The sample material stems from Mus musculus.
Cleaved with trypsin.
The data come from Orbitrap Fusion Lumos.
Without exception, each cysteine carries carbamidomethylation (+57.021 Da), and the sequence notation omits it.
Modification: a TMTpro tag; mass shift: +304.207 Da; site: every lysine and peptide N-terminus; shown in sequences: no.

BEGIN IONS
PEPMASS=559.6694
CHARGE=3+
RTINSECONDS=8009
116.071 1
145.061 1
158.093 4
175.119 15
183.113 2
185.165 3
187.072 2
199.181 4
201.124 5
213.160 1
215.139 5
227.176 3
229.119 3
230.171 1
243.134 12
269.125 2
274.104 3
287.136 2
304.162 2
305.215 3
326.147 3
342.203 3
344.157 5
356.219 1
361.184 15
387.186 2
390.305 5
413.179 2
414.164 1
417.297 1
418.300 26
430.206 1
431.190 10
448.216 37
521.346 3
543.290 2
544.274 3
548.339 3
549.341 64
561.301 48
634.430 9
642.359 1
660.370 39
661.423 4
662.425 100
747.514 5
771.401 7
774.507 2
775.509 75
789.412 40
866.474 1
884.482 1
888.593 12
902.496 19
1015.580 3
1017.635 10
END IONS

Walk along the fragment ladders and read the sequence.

The neutral mass of the precursor (m/z 559.6694, 3+) is 1675.986 Da.

y ions read from the C-terminal end; the starting point is water plus a proton (19.018):
y1 175.119: +156.101 = R
y2 304.162: +129.043 = E
y3 361.184: +57.022 = G
y4 448.216: +87.032 = S
y5 561.301: +113.085 = L/I
y6 660.370: +99.069 = V
y7 789.412: +129.042 = E
y8 902.496: +113.084 = L/I
y9 1015.580: +113.084 = L/I
What remains between the final y ion and the whole peptide (MH+)? 661.41 = a gap, left open

b ions: N-terminus first, starting mass one proton (1.007):
b1 418.300: +417.293 = L/I with the terminal +304.21
b2 549.341: +131.041 = M
b3 662.425: +113.084 = L/I
b4 775.509: +113.084 = L/I
b5 888.593: +113.084 = L/I
b6 1017.635: +129.042 = E

LMLLLEVISGER is the matched peptide, and its calculated mass is 1675.987 Da. These steps cannot tell L from I.

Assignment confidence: confident
Fragment matches:
- y1, 175.119
- y2, 304.162
- y3, 361.184
- y4, 448.216
- y5, 561.301
- y6, 660.370
- y7, 789.412
- y8, 902.496
- y9, 1015.580
- b1, 418.300
- b2, 549.341
- b3, 662.425
- b4, 775.509
- b5, 888.593
- b6, 1017.635
- y1-NH3, 158.093
- y2-NH3, 287.136
- y3-NH3, 344.157
- y4-H2O, 430.206
- y4-NH3, 431.190
- y5-H2O, 543.290
- y5-NH3, 544.274
- y6-H2O, 642.359
- y7-H2O, 771.401
- y8-H2O, 884.482
- a1, 390.305
- a2, 521.346
- a3, 634.430
- a4, 747.514
- int SG, 145.061
- int IS-H2O, 183.113
- int VI-CO, 185.165
- int GE, 187.072
- int LL-CO, 199.181
- int IS, 201.124
- int VI, 213.160
- int LE-CO, 215.139
- int LL, 227.176
- int EV, 229.119
- int LE, 243.134
- int SGE, 274.104
- int LEV, 342.203
- int LLE, 356.219
- int ISGE, 387.186
- whole tag, 305.215